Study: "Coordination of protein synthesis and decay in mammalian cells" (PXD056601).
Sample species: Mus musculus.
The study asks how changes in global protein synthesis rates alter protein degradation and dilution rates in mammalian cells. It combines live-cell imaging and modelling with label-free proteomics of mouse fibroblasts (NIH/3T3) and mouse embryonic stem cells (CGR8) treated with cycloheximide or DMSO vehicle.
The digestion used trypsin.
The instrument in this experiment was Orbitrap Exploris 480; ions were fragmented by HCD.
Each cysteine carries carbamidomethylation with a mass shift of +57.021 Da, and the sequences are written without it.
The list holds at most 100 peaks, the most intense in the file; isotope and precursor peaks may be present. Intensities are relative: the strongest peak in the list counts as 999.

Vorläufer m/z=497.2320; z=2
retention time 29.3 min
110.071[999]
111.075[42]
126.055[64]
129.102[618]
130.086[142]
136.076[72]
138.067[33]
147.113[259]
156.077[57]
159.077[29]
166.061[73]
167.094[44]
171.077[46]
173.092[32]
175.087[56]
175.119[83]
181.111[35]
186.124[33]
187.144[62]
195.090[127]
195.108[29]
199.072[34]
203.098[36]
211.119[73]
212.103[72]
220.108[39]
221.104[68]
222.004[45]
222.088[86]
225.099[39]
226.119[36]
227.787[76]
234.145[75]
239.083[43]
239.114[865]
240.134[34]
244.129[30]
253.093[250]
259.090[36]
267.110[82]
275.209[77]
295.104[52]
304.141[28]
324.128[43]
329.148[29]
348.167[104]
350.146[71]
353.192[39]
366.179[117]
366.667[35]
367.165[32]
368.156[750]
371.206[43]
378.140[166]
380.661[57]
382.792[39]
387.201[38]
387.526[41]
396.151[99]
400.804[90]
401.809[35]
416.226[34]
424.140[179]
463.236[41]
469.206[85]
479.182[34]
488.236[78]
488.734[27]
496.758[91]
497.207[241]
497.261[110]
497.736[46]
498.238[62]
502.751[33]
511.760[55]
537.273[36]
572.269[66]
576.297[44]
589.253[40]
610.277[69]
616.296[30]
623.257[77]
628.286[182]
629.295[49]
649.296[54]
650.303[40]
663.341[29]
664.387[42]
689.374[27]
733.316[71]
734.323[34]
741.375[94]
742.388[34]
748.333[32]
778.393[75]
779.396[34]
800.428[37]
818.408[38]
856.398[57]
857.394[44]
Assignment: HDIPCHSK [high]
Molecular formula: C41H64N14O13S; Error: -0.4 ppm; Bonds covered: 7 of 7; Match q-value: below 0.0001; Protein match: Transcription initiation factor TFIID subunit 2 (Taf2, Q8C176); Residues: 578-585; Organism: Mus musculus; Observed mass: 992.449 Da
Interpreted peaks: 110.071 immonium H | 111.075 immonium H M+1 | 129.102 y1-H2O | 130.086 y1-NH3 | 147.113 y1 | 225.099 a2 | 234.145 y2 | 253.093 b2 | 348.167 b3-H2O | 353.192 y3-H2O | 366.179 b3 | 371.206 y3 | 380.661 b6²⁺ | 463.236 b4 | 488.236 precursor-H2O²⁺ | 488.734 precursor-H2O²⁺ M+1 | 610.277 y5-H2O | 623.257 b5 | 628.286 y5 | 741.375 y6 | 856.398 y7 | 857.394 y7 M+1